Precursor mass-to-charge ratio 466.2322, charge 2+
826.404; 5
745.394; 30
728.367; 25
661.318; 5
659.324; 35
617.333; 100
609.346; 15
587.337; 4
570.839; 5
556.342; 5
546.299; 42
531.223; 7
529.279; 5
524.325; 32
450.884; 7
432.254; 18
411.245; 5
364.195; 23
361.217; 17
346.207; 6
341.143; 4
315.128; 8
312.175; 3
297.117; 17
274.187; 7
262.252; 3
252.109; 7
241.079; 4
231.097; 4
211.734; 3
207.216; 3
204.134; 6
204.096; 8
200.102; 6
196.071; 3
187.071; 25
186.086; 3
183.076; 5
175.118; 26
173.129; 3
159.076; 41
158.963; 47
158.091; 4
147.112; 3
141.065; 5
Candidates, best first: {"DAQANASVR": 0.99}
PTMs: none; Calculated mass: 930.4519 Da; Cleavages seen: 7 of 8; Source protein: Proton-coupled zinc antiporter SLC30A8 (Slc30a8, P0CE46); Protein's organism: Rattus norvegicus; Measured neutral mass: 930.450 Da; Stretches of unproven order: D1-A2
Peak assignments:
- y1, 175.118
- y2, 274.187
- y3, 361.217
- y4, 432.254
- y5, 546.299
- y6, 617.333
- y7, 745.394
- b2, 187.071
- b3, 315.128
- y1-NH3, 158.091
- y5-NH3, 529.279
- y7-NH3, 728.367
- y7-H2O++, 364.195
- b3-H2O, 297.117
- a2, 159.076
- internal-AN, 186.086
- internal-AQ, 200.102

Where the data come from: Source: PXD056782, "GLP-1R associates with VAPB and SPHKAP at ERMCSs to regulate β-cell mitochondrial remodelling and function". The sample was taken from Rattus norvegicus. The study asks how the activated GLP-1 receptor in pancreatic beta cells links to mitochondrial remodelling. Anti-FLAG co-immunoprecipitates from rat INS-1 832/3 cells stably expressing SNAP/FLAG-tagged human GLP-1R were analysed by label-free LC-MS/MS to define receptor interactors under vehicle versus brief agonist stimulation. Recorded for this sample: material: beta cell line (insulinoma cells); extract: anti-FLAG co-immunoprecipitate, on-bead tryptic digest. Digestion protease: trypsin. Measured on Q Exactive (HCD).